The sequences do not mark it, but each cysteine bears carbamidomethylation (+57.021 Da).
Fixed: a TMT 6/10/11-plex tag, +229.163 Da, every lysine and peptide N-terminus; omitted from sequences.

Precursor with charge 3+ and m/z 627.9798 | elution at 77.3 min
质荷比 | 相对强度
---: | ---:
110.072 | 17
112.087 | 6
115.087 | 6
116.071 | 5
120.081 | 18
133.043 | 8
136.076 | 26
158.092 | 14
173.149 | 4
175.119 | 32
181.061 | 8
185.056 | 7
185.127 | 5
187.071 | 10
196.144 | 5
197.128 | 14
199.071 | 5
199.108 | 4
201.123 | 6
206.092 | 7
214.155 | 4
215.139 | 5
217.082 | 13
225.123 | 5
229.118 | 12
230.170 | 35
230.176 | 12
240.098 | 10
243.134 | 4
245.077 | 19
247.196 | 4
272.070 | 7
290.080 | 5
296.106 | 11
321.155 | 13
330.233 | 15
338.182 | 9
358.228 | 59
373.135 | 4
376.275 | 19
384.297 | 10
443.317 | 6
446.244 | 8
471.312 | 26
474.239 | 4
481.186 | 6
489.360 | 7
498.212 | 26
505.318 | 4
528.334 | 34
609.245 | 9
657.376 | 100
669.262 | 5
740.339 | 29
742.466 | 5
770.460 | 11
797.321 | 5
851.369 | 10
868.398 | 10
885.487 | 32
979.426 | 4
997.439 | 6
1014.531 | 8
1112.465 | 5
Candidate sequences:
- QIGEIDEQIECYR 99%
Modifications: only the fixed ones
Theoretical neutral mass: 1880.9141 Da
Precursor error: +1.8 ppm
Share of listed intensity explained: 75%
Cleavages seen: 11 of 12
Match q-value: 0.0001
Organism: Homo sapiens
Fragment matches: 657.376 b4 | 358.228 b1 | 230.170 intact tag | 528.334 b3 | 885.487 b6 | 175.119 y1 | 740.339 y5 | 471.312 b2 | 498.212 y3 | 136.076 Y immonium | 245.077 int. DE | 330.233 a1 | 158.092 y1-NH3 | 321.155 y2-NH3 | 217.082 int. DE-CO | 229.118 int. ID | 770.460 b5 | 851.369 y6-NH3 | 868.398 y6 | 187.071 int. GE | 338.182 y2 | 609.245 y4-H2O | 133.043 C(cam) immonium | 1014.531 b7 | 272.070 int. EC-H2O | 481.186 y3-NH3 | 443.317 a2 | 201.123 int. ID-CO | 997.439 y7 | 112.087 R-NH3 immonium | 290.080 int. EC | 215.139 int. EI-CO | 742.466 a5 | 1112.465 y8 | 225.123 int. EI-H2O | 243.134 int. EI | 979.426 y7-H2O | 373.135 int. DEQ

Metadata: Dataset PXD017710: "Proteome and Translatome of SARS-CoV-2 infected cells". In terms of species, the sample is from Homo sapiens. Sample conditions: run type: fraction series; material: cells; fraction: 1. The proteins underwent trypsin digestion. The peptide ions were fragmented by HCD; the mass spectrometer was Q Exactive HF.